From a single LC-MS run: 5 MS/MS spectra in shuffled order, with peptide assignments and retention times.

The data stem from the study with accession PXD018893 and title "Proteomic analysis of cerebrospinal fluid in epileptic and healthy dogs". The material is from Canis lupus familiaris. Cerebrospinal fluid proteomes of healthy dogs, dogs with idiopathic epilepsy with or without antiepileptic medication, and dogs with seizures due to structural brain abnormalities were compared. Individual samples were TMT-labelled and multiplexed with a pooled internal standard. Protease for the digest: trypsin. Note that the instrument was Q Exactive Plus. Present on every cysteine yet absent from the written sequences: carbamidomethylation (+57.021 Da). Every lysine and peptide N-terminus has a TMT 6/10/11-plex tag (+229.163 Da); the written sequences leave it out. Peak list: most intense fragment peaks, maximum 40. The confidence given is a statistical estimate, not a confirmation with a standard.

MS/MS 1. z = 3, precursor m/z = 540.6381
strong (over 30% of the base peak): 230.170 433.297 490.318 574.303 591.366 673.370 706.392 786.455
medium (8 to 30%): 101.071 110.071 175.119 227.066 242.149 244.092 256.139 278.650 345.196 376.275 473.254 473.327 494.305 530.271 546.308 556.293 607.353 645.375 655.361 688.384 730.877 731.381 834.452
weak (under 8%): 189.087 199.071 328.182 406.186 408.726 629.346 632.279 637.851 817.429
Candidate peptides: {"DQTVLQN[Deamidated]TGGK": "99%"}
Fragment assignments:
m/z 101.071: immonium Q
m/z 230.170: whole tag
m/z 242.149: int(LQ)
m/z 244.092: int(QN[Deamidated])
m/z 345.196: b1
m/z 376.275: y1
m/z 408.726: y6-H2O²⁺
m/z 433.297: y2
m/z 473.254: b2
m/z 490.318: y3
m/z 546.308: a3
m/z 556.293: b3-H2O
m/z 574.303: b3
m/z 591.366: y4
m/z 629.346: y10-H2O²⁺
m/z 645.375: a4
m/z 655.361: b4-H2O
m/z 673.370: b4
m/z 688.384: y5-H2O
m/z 706.392: y5
m/z 786.455: b5
m/z 817.429: y6-NH3
m/z 834.452: y6
RT: 65.9 min

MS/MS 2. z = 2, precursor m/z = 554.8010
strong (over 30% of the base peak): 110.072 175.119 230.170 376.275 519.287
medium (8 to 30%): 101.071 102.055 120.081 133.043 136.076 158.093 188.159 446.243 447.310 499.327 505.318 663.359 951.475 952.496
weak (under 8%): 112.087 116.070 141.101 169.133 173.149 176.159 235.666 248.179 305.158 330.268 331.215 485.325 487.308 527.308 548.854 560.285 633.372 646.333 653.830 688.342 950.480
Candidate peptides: {"TN[Deamidated]NQVFR": "99%"}
Fragment assignments:
m/z 101.071: immonium Q
m/z 112.087: immonium R-NH3
m/z 120.081: immonium F
m/z 158.093: y1-NH3
m/z 175.119: y1
m/z 230.170: whole tag
m/z 305.158: y2-NH3
m/z 331.215: b1
m/z 446.243: b2
m/z 560.285: b3
m/z 646.333: y5-NH3
m/z 663.359: y5
m/z 688.342: b4
RT: 57.8 min

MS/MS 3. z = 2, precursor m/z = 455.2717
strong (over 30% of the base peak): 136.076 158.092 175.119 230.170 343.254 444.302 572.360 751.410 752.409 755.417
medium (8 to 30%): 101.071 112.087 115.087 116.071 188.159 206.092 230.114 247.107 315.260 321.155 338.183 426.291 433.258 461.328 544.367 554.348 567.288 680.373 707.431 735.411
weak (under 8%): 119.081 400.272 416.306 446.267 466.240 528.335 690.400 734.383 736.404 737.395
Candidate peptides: {"LTHVGPG": "85%", "none of these": "15%"}
Fragment assignments:
m/z 230.114: y3
m/z 230.170: whole tag
m/z 315.260: a1
m/z 343.254: b1
m/z 416.306: a2
m/z 426.291: b2-H2O
m/z 444.302: b2
m/z 446.267: precursor-H2O²⁺
m/z 466.240: y5
m/z 567.288: y6
RT: 53.8 min

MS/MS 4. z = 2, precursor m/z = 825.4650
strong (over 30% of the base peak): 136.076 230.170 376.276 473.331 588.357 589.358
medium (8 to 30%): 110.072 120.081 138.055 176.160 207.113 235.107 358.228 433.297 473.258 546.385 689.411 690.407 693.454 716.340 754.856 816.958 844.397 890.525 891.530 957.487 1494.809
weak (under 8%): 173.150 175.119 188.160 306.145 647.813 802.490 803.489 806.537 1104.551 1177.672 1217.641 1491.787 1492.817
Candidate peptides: {"QDNEQLFLGK": "99%"}
Fragment assignments:
m/z 120.081: immonium F
m/z 230.170: whole tag
m/z 358.228: b1
m/z 376.276: y1
m/z 433.297: y2
m/z 473.258: b2
m/z 546.385: y3
m/z 693.454: y4
m/z 716.340: b4
m/z 806.537: y5
m/z 816.958: precursor-NH3²⁺
m/z 844.397: b5
m/z 957.487: b6
m/z 1104.551: b7
m/z 1177.672: y8
m/z 1217.641: b8
RT: 83.4 min

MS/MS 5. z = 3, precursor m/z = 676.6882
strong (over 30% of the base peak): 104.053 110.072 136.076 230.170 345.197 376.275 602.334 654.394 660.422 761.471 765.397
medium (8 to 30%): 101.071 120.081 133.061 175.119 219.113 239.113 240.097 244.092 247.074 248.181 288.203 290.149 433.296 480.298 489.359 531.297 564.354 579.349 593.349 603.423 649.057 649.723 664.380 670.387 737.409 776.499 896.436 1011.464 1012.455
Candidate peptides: {"N[Deamidated]SVAYMDQQTGNLK": "99%"}
Fragment assignments:
m/z 101.071: immonium Q
m/z 104.053: immonium M
m/z 136.076: immonium Y
m/z 230.170: whole tag
m/z 244.092: int(DQ)
m/z 247.074: int(MD)
m/z 345.197: b1
m/z 376.275: y1
m/z 489.359: y2
m/z 531.297: b3
m/z 602.334: b4
m/z 660.422: y4
m/z 761.471: y5
m/z 765.397: b5
m/z 896.436: b6
m/z 1011.464: b7
RT: 79.2 min